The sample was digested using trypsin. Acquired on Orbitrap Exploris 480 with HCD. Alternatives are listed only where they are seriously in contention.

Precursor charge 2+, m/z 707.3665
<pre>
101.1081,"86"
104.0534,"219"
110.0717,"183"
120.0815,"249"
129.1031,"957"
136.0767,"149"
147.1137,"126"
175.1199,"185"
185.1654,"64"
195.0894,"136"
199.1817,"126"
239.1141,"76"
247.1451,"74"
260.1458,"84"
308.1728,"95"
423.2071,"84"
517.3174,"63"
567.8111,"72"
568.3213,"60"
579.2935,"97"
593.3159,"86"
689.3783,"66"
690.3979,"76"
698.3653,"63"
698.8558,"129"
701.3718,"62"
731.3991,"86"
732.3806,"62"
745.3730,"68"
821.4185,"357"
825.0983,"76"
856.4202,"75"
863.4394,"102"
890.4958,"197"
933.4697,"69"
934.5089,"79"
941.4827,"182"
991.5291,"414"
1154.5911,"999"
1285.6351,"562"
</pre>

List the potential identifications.
KMYGILEEQFR (confidence 0.99)

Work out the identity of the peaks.
y1 (175.1199); y4 (579.2935); y6 (821.4185); y7 (934.5089); y8 (991.5291); y9 (1154.5911); y10 (1285.6351); b2 (260.1458); b3 (423.2071); b5 (593.3159); b6-NH3 (689.3783); a1 (101.1081); prec-H2O 2+ (698.3653); prec-NH3 2+ (698.8558); M immonium (104.0534); F immonium (120.0815); Y immonium (136.0767)

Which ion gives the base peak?
The peak at m/z 1154.5911 is the ion y9, which here means the last 9 residues (YGILEEQFR), charge 1+.

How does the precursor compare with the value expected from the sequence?
The theoretical value, m/z 707.3634, yields a relative error of +4.4 ppm.